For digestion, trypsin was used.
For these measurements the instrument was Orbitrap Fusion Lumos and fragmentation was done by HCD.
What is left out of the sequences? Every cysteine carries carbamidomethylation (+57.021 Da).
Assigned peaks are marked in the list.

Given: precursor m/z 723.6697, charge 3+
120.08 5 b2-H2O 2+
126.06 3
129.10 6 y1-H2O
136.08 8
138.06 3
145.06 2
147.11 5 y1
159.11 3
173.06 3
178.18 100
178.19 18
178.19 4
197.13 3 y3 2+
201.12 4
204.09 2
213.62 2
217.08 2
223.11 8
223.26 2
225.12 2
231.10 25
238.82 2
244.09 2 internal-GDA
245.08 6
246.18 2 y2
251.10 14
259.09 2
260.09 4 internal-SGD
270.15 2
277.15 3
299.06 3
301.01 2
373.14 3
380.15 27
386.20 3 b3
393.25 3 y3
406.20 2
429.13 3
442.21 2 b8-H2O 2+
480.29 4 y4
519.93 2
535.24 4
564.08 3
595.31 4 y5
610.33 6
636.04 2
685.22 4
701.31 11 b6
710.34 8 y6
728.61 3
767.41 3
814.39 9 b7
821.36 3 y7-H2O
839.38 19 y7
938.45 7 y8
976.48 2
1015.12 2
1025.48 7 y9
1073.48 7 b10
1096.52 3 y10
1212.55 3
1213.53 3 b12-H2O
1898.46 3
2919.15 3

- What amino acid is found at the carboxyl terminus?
  Lysine [K].

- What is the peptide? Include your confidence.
  1) KQEADELSGDASVEDDSFVK, probability 0.99

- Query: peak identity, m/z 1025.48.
  Ion y9 is the peak at m/z 1025.48: the last 9 residues (SVEDDSFVK), charge 1+.